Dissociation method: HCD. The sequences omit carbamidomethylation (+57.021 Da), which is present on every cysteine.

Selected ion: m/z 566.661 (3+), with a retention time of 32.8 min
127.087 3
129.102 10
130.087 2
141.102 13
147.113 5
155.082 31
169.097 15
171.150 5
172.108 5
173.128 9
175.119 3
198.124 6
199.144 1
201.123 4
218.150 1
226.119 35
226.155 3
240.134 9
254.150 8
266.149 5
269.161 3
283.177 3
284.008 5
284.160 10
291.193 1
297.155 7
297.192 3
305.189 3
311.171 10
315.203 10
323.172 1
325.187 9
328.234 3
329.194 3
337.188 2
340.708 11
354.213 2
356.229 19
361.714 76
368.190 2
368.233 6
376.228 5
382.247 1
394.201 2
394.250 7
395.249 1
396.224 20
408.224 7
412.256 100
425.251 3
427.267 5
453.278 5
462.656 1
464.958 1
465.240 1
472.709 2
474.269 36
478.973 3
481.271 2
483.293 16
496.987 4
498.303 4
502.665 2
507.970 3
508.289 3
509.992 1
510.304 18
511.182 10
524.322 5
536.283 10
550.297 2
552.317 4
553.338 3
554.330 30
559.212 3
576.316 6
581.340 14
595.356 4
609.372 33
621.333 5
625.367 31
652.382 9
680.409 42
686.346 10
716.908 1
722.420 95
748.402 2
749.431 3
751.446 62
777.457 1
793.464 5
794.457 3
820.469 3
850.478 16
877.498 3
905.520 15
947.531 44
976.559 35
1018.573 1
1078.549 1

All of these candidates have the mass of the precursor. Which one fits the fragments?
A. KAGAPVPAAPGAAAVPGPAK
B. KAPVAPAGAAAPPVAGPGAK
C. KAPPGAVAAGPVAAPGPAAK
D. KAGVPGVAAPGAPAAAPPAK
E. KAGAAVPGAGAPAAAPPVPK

D = KAGVPGVAAPGAPAAAPPAK.

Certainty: high, 99%
Ions assigned: y4 = 412.256; y8 = 722.420; y8++ = 361.714; b9 = 751.446; y11 = 947.531; b8 = 680.409; y11++ = 474.269; APG internal = 226.119; b12 = 976.559; b7 = 609.372; y7 = 625.367; PG internal = 155.082; y6 = 554.330; PGVAA internal = 396.224; b4 = 356.229; b6 = 510.304; y10 = 850.478; y5 = 483.293; b11 = 905.520; AP internal = 169.097; AP-CO internal = 141.102; b8++ = 340.708; y1-H2O = 129.102; GVPG internal = 311.171; y3 = 315.203; AGVP internal = 325.187; b3-NH3 = 240.134; GVP internal = 254.150; PAAAP internal = 408.224; AAPG internal = 297.155; y9 = 793.464; b5 = 453.278; b9++ = 376.228; APP internal = 266.149; y1 = 147.113; y2-NH3 = 201.123; b7++ = 305.189; PG-CO internal = 127.087; y3-H2O = 297.192; a4 = 328.234; y1-NH3 = 130.087; AAPP internal = 337.188; PGAP internal = 323.172; y2 = 218.150; y12 = 1018.573